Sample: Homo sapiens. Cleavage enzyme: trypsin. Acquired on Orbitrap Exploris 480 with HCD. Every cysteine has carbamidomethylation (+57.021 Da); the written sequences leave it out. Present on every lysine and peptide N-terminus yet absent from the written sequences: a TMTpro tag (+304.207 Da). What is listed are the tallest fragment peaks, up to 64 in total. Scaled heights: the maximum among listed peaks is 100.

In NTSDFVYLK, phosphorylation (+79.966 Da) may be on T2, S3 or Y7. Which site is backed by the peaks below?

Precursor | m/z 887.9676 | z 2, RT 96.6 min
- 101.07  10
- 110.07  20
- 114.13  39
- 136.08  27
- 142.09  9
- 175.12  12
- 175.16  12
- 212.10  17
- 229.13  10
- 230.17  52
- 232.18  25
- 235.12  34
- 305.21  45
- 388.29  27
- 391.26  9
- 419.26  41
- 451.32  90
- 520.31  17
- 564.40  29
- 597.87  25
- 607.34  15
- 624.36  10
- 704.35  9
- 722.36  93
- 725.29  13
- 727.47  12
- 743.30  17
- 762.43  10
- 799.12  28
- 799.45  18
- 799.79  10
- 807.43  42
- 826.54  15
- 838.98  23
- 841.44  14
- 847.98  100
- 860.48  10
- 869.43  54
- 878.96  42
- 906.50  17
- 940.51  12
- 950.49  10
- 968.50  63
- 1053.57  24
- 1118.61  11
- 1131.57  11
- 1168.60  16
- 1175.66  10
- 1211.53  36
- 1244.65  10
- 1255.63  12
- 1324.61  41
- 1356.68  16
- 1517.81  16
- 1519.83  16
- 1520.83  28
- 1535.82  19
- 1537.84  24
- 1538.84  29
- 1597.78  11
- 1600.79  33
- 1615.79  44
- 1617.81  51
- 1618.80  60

The modification resides on Y7; written in full, NTSDFVY(+79.97)LK. With the modification on Y7 there is a fit to b(4)+ at 722.36, b(5)+ at 869.43 and b(6)+ at 968.50; with it on S3 there is not. Y7 accounts for b(4)+ at 722.36, b(5)+ at 869.43 and b(6)+ at 968.50, which T2 cannot do.

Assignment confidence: secure, 99%
Fragment assignments: y(1)+ = 451.32, y(2)+ = 564.40, y(3)+ = 807.43, y(4)+ = 906.50, y(5)+ = 1053.57, y(6)+ = 1168.60, y(7)+ = 1255.63, y(8)+ = 1356.68, b(1)+ = 419.26, b(2)+ = 520.31, b(3)+ = 607.34, b(4)+ = 722.36, b(5)+ = 869.43, b(6)+ = 968.50, b(7)+ = 1211.53, b(8)+ = 1324.61, b(4)-H2O+ = 704.35, b(6)-H2O+ = 950.49, a(1)+ = 391.26, a(5)+ = 841.44, a(6)+ = 940.51, p-H3PO4++ = 838.98, p-H2O++ = 878.96, Y immonium = 136.08, whole tag = 305.21